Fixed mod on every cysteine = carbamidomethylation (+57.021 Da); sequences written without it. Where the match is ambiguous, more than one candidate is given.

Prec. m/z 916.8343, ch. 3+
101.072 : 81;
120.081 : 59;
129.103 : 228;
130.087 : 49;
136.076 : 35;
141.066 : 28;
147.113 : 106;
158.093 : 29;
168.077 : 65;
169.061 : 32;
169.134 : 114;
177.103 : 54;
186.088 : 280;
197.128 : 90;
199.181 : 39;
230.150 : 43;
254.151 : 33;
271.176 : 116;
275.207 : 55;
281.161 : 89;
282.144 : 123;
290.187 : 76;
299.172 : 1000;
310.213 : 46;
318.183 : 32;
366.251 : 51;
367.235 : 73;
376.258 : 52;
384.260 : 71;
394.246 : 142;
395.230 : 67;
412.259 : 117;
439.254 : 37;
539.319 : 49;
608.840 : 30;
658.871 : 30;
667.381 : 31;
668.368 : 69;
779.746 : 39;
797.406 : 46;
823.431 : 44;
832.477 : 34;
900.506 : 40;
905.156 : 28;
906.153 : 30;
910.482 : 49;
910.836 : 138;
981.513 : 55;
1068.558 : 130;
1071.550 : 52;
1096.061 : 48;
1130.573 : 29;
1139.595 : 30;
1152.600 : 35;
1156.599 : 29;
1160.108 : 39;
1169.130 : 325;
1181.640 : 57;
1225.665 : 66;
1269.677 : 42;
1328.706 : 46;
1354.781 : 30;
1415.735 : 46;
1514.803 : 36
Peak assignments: 147.113 y1 +K, 275.207 y2 +K, 376.258 y3 +T, 539.319 y4 +Y, 668.368 y5 +E, 797.406 y6 +E, 910.482 y7 +L, 981.513 y8 +A, 1068.558 y9 +S, 1181.640 y10 +L, 1328.706 y11 +F, 1415.735 y12 +S, 1514.803 y13 +V, 1169.130 y20^2, 1225.665 y21^2 +L, 186.088 b2 +QG, 299.172 b3 +L, 412.259 b4 +L, 667.381 b12^2, 129.103 y1-18, 130.087 y1-17, 1160.108 y20-18^2, 168.077 b2-18, 169.061 b2-17, 281.161 b3-18, 282.144 b3-17, 394.246 b4-18, 395.230 b4-17, 608.840 b11-18^2, 658.871 b12-17^2, 101.072 a1, 158.093 a2, 271.176 a3, 384.260 a4, 910.836 precursor-18^3, 169.134 int(PV-28), 197.128 int(PV), 230.150 int(TK), 310.213 int(LPV), 120.081 imm(F), 136.076 imm(Y)
Matches:
1. QGLLPVLESFKVSFLSALEEYTKK with a sodium ion in place of a proton (+21.982 Da); the site is not settled, probability 0.90
Neutral mass: 2747.481 Da

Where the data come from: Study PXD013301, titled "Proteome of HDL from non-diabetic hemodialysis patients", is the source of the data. Sampled organism(s): Homo sapiens. Recorded for this sample: material: HDL from plasma; clinical group: hemodialysis, non-diabetic. Digestion enzyme: trypsin. Spectra were acquired on Q Exactive.